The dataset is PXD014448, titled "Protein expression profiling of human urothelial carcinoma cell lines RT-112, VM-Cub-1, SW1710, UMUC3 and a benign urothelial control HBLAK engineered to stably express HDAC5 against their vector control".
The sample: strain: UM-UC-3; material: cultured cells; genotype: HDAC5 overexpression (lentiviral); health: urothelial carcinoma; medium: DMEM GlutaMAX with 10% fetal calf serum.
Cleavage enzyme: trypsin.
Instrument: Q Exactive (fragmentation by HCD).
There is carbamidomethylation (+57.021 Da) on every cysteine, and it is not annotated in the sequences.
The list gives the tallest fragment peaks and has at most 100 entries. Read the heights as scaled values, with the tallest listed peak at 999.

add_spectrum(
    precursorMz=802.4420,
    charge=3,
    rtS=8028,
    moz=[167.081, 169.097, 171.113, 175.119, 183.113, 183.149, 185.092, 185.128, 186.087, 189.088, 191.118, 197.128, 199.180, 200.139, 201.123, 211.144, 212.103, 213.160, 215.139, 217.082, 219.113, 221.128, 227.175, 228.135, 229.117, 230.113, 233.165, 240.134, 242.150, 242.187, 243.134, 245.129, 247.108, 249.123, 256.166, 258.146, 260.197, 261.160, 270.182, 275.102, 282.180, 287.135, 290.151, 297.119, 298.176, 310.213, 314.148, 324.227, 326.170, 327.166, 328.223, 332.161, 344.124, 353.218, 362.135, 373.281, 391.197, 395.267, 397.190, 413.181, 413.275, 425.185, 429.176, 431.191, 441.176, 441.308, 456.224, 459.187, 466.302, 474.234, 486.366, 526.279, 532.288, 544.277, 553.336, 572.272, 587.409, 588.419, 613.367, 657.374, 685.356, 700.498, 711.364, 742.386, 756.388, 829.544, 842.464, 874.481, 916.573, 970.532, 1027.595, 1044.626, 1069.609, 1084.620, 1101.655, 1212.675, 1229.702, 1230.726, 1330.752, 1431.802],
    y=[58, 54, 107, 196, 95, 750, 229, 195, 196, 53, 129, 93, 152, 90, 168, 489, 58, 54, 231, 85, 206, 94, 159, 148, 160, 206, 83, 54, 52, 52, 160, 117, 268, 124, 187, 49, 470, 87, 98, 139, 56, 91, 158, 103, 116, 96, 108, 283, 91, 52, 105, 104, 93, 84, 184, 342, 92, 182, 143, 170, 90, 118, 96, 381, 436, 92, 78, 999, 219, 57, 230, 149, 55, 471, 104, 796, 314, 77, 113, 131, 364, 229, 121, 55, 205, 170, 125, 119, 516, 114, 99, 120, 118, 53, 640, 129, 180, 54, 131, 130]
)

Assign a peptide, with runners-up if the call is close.
1. (-17.03)-QYSPLLAAFTTQGQSELTLLLK [99%]

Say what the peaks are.
internal SP-18	167.08
internal PL-28	183.15
internal SP	185.09
internal LA	185.13
internal QG	186.09
internal SE-28	189.09
internal AF-28	191.12
internal LT-18	197.13
internal LL-28	199.18
internal PL	211.14
internal TQ-18	212.10
internal LT	215.14
internal SE	217.08
internal AF	219.11
internal FT-28	221.13
internal LL	227.18
internal TQ	230.11
y(2)-18	242.19
internal EL	243.13
a(2)	247.11
internal FT	249.12
internal LAA	256.17
y(2)	260.20
b(2)	275.10
internal TQG	287.14
internal AAF	290.15
internal SPL	298.18
internal LTL-18	310.21
internal QGQ	314.15
internal PLL	324.23
internal LTL	328.22
b(3)-18	344.12
b(3)	362.14
y(3)	373.28
internal AAFT	391.20
internal PLLA	395.27
a(4)	431.19
b(4)-18	441.18
internal LTLL	441.31
b(4)	459.19
internal PLLAA	466.30
y(4)	486.37
a(5)	544.28
b(5)	572.27
y(5)	587.41
internal PLLAAF	613.37
y(12)-17^2	657.37
b(6)	685.36
y(6)	700.50
b(7)	756.39
y(7)	829.54
y(8)	916.57
y(9)-17	1027.60
y(9)	1044.63
y(10)-17	1084.62
y(10)	1101.66
y(11)-17	1212.68
y(11)	1229.70
y(12)	1330.75
y(13)	1431.80

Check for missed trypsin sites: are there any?
No, none.

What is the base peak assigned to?
The peak at m/z 459.187 comes from b(4), that is, the first 4 residues (QYSP), charge 1+.

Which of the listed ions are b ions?
b2, b3, b4, b5, b6 and b7.

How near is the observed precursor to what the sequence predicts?
Theoretical m/z 802.4369; mass error +6.3 ppm.